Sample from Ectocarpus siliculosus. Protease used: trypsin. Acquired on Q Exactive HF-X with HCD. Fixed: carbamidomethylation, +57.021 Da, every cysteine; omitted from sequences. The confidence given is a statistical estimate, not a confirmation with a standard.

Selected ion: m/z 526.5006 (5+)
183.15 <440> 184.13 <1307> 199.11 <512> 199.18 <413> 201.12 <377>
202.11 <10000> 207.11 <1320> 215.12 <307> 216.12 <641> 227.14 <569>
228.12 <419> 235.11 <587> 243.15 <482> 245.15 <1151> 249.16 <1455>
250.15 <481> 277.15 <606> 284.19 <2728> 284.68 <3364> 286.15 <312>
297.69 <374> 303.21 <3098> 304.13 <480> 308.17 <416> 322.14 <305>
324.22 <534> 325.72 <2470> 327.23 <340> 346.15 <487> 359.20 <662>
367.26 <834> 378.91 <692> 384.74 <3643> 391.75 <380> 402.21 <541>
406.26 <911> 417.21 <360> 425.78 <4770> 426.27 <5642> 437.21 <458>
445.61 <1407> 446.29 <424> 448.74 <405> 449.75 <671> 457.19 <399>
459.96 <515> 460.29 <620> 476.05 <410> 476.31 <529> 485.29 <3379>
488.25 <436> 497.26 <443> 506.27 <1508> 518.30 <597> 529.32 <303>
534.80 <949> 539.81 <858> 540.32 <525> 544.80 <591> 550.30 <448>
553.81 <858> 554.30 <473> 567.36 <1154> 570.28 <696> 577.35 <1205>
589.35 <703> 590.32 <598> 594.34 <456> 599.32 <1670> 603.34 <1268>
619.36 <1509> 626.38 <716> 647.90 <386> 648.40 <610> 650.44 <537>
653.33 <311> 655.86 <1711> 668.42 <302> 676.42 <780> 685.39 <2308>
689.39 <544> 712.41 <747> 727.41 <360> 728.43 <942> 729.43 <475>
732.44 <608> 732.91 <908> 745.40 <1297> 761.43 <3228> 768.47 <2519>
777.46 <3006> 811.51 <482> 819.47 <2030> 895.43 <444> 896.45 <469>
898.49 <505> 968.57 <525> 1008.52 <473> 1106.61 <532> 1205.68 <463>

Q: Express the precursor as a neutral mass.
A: Multiplying (m/z − 1.00728) by 5 gives a neutral mass of 2627.467 Da.

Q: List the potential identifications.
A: TPEEIKPTPIVIIEGLHPFVDKR - 99%

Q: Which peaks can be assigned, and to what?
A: {"b2": 199.11, "y4-18^2": 250.15, "y2": 303.21, "b8^2": 448.74, "y7^2": 449.75, "b4": 457.19, "b9^2": 497.26, "y9^2": 534.80, "b10-18^2": 544.80, "b10^2": 553.81, "b5": 570.28, "y10-18^2": 590.32, "b11-18^2": 594.34, "y10^2": 599.32, "b11^2": 603.34, "y11^2": 655.86, "y12^2": 712.41, "y6": 761.43, "y7": 898.49, "b10": 1106.61, "b11": 1205.68}

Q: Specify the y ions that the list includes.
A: y2, y6, y7, y9, y10, y11 and y12.

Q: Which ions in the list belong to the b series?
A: b2, b4, b5, b8, b9, b10 and b11.

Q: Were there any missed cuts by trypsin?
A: 1, namely after K22.

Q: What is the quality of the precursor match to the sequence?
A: m/z (calc) = 526.5010; error = -0.8 ppm.